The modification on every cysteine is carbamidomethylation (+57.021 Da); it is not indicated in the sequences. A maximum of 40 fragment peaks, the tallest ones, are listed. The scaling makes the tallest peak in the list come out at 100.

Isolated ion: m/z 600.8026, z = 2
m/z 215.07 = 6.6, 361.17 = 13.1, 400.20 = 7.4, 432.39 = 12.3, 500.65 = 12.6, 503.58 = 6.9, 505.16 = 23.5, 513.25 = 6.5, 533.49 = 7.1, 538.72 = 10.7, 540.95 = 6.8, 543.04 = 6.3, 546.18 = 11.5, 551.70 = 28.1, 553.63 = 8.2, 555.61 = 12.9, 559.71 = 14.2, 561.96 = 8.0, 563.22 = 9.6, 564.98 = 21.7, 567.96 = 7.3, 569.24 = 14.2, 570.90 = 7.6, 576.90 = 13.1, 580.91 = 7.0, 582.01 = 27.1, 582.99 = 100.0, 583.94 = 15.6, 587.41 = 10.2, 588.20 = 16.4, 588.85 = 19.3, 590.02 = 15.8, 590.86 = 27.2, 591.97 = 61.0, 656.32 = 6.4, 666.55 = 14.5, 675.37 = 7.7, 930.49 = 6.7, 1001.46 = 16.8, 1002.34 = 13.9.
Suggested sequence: AQAEQQLAEGR
Reliability: 99%
Matched intensity: 19%
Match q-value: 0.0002
Peak annotations:
591.97  parent-H2O++
1001.46  y9
361.17  y3
432.39  y4
400.20  b4
930.49  y8
215.07  y2-NH3

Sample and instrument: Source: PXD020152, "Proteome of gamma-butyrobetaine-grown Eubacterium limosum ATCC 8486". Taxon: Eubacterium limosum. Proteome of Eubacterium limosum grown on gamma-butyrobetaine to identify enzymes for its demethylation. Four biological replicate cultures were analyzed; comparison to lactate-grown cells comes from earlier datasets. Recorded for this sample: strain: ATCC 8486; genome: CP019962.1; material: cells; treatment: gamma-butyrobetaine as growth substrate; dose: 50 mM; medium: defined anaerobic low salt medium. Protease used: trypsin. Instrument used: Orbitrap Fusion. Fragment tolerance: 0.5 m/z.